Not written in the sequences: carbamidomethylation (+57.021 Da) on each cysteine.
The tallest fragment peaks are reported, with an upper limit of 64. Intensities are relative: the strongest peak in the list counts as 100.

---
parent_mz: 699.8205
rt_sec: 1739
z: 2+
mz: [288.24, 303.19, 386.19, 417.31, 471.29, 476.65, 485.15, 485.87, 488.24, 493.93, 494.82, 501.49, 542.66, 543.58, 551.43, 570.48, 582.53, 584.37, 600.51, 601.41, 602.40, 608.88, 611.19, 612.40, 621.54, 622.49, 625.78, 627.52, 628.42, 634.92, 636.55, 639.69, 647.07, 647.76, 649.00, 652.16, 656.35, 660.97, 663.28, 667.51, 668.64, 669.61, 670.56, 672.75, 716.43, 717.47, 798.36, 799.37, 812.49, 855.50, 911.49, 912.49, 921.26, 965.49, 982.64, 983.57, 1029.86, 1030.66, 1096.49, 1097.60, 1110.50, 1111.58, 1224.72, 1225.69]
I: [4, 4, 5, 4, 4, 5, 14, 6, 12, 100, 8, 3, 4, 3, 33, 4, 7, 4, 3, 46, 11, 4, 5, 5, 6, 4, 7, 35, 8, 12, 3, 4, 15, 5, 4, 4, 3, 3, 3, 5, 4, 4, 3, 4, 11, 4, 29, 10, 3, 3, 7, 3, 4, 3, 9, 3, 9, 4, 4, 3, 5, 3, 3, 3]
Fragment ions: {"303.19": "y2", "417.31": "y3", "488.24": "y4", "601.41": "y5", "716.43": "y6", "493.93": "y8^2+", "551.43": "y9^2+", "608.88": "y10^2+", "798.36": "b7", "911.49": "b8", "982.64": "b9", "1096.49": "b10", "1224.72": "b11", "471.29": "y4-17", "584.37": "y5-17", "855.50": "y7-17", "965.49": "b9-17", "602.40": "y5 iso1", "717.47": "y6 iso1", "799.37": "b7 iso1", "912.49": "b8 iso1", "983.57": "b9 iso1", "1097.60": "b10 iso1", "1225.69": "b11 iso1"}
Top hit: (pyro)-QADDNRDLANQR, almost certain, 99%
Precursor mass error: -1.4 ppm | Matched intensity: 57% | Cleavages seen: 9 of 11 | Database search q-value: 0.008 | Residues the ladder does not order: Q1-A2, N5-R6

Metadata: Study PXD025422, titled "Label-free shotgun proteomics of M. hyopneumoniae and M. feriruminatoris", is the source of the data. The study covers Mesomycoplasma hyopneumoniae 232 and Mycoplasma feriruminatoris. Recorded for this sample: strain: 232; material: cells; medium: Hayflick medium without glucose with 0.5% sodium pyruvate; time: 48 h growth. Proteins were proteolysed with trypsin. How were the spectra acquired? On LTQ Orbitrap Velos, using CID. Fragment tolerance: 0.5 m/z.